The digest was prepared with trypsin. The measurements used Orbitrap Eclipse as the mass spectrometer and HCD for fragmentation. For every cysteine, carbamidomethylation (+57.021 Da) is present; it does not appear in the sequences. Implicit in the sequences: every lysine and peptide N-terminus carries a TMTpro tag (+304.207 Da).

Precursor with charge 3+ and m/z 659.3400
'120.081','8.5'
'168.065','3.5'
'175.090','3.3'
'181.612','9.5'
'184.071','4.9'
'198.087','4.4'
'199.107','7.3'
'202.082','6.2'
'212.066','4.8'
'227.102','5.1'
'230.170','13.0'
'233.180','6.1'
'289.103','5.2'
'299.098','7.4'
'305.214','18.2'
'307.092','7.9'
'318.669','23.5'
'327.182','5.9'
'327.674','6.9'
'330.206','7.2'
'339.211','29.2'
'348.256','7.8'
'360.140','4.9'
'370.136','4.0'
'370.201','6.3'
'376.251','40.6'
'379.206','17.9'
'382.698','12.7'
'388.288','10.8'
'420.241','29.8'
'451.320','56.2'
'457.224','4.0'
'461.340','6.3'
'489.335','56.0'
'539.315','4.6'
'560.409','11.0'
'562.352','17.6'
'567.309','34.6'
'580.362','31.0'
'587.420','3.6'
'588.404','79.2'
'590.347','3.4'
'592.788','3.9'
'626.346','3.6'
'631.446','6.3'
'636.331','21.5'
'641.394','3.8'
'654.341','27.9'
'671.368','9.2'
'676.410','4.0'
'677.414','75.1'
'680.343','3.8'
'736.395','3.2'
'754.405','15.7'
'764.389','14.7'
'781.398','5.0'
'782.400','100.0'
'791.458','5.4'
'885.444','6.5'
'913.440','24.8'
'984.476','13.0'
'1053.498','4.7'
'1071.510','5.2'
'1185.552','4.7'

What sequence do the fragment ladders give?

The uncharged mass of the precursor at m/z 659.3400 (3+) is 1974.998 Da.

y fragments, read from the C-terminus, starting with one water and one proton (19.018):
y1 451.320: +432.302 = K(+304.21)
y2 580.362: +129.042 = E
y3 677.414: +97.052 = P
y4 791.458: +114.044 = N
From the final y ion to the whole peptide (MH+): 1184.55 = a gap of unknown composition

The b series goes from the N-terminus, and its starting value is a proton (1.007):
b1 420.241: +419.234 = D with the terminal +304.21
b2 567.309: +147.068 = F
b3 654.341: +87.032 = S
b4 782.400: +128.059 = Q
b5 913.440: +131.040 = M
b6 984.476: +71.036 = A
b7 1071.510: +87.034 = S
b8 1185.552: +114.042 = N

Peptide: DFSQMASNNPEK | calculated mass: 1974.997 Da.

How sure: 99%
Ion assignments:
120.081 imm. F
184.071 internal SN-18
199.107 internal PE-28
202.082 internal SN
227.102 internal PE
305.214 intact tag
330.206 y3-18^2
339.211 y3^2
420.241 b1
451.320 y1
539.315 a2
562.352 y2-18
567.309 b2
580.362 y2
626.346 a3
636.331 b3-18
654.341 b3
677.414 y3
754.405 a4
764.389 b4-18
782.400 b4
791.458 y4
885.444 a5
913.440 b5
984.476 b6
1053.498 b7-18
1071.510 b7
1185.552 b8